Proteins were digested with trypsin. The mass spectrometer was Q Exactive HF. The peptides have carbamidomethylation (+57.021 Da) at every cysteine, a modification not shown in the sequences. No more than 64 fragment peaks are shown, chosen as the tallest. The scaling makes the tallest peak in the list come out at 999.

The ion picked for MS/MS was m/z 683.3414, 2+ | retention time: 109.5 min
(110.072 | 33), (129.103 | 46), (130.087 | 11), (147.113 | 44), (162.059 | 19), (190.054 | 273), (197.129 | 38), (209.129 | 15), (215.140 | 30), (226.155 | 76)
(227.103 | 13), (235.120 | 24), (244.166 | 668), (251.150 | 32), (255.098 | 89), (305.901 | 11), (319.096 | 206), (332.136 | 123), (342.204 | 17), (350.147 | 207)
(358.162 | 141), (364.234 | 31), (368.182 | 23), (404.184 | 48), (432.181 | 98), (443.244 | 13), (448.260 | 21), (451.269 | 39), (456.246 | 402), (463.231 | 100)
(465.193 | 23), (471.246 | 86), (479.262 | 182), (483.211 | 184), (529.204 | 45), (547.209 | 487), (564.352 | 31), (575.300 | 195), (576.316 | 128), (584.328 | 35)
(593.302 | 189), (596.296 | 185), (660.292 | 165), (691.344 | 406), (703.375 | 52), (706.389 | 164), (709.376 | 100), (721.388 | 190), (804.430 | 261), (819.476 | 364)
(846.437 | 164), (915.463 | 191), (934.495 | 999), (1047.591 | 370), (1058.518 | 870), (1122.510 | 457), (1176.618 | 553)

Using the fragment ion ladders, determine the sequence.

The precursor has m/z 683.3414 and charge 2+, which gives a neutral mass of 1364.668 Da.

Here is the y series, read from the C-terminus and starting from water plus a proton (19.018):
y1 147.113: +128.095 = K
y2 244.166: +97.053 = P
y4 456.246: +212.080 = possibly D + P (order not shown)
y5 593.302: +137.056 = H
y6 706.389: +113.087 = L/I
y7 819.476: +113.087 = L/I
y8 934.495: +115.019 = D
y9 1047.591: +113.096 = L/I
y10 1176.618: +129.027 = E
Interval from the last y ion to the full peptide (MH+): 189.06 = M(+15.99) with the terminal +42.01

Starting from a proton (1.007), the b series reads from the N-terminus:
b1 190.054: +189.047 = M(+15.99) with the terminal +42.01
b2 319.096: +129.042 = E
b3 432.181: +113.085 = L/I
b4 547.209: +115.028 = D
b5 660.292: +113.083 = L/I
b(n) 1122.510: +462.218 = residues not identified by this step
MH+ less water exceeds the last b ion by 225.15, corresponding to possibly K + P (order not shown)

From these steps alone: [+42.0106]-M[+15.9949]ELDLLH[212.080]PK. Read L as L or I.

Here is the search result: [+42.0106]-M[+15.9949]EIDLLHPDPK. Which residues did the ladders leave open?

212.080: PD, 212.080 by calculation
The whole peptide comes to 1364.665 Da, against 1364.668 measured.

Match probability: 0.99
Labelled peaks:
  110.07 immonium H
  129.10 y1-18
  130.09 y1-17
  147.11 y1
  162.06 a1
  190.05 b1
  226.16 y2-18
  235.12 internal HP
  244.17 y2
  251.15 internal LH
  255.10 b2-64
  319.10 b2
  342.20 internal IDL
  350.15 internal HPD
  358.16 internal EID
  364.23 internal LLH
  368.18 b3-64
  404.18 a3
  432.18 b3
  456.25 y4
  463.23 internal LHPD
  471.25 internal EIDL
  479.26 internal DLLH
  483.21 b4-64
  547.21 b4
  575.30 y5-18
  593.30 y5
  596.30 b5-64
  660.29 b5
  706.39 y6
  709.38 b6-64
  819.48 y7
  846.44 b7-64
  934.50 y8
  1047.59 y9
  1058.52 b9-64
  1122.51 b9
  1176.62 y10